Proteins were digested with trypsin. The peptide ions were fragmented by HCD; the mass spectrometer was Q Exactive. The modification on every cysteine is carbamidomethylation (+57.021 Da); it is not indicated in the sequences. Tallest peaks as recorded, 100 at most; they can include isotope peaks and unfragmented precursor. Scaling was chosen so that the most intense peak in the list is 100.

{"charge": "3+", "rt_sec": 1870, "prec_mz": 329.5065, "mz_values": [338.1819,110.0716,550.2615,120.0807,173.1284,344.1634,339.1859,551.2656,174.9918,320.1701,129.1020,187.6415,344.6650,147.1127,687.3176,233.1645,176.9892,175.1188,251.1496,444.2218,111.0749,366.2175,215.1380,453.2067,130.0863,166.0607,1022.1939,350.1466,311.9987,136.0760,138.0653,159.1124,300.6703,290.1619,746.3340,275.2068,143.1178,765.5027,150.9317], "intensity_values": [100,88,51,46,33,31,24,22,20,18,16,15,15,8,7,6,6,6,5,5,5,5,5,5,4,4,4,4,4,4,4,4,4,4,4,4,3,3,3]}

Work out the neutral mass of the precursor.
985.498 Da, i.e. (m/z − 1.00728) × 3.

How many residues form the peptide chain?
The peptide is 8 residues long.

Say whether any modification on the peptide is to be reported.
None.

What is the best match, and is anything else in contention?
VSIHPDYR - secure

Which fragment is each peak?
m/z 175.1188: y1
m/z 338.1819: y2
m/z 453.2067: y3
m/z 550.2615: y4
m/z 687.3176: y5
m/z 344.1634: y5^2
m/z 444.2218: y7^2
m/z 320.1701: y2-H2O
m/z 159.1124: a2
m/z 251.1496: int(IH)
m/z 350.1466: int(HPD)
m/z 110.0716: immonium H
m/z 136.0760: immonium Y
m/z 111.0749: immonium H isotope
m/z 339.1859: y2 isotope
m/z 344.6650: y5^2 isotope
m/z 551.2656: y4 isotope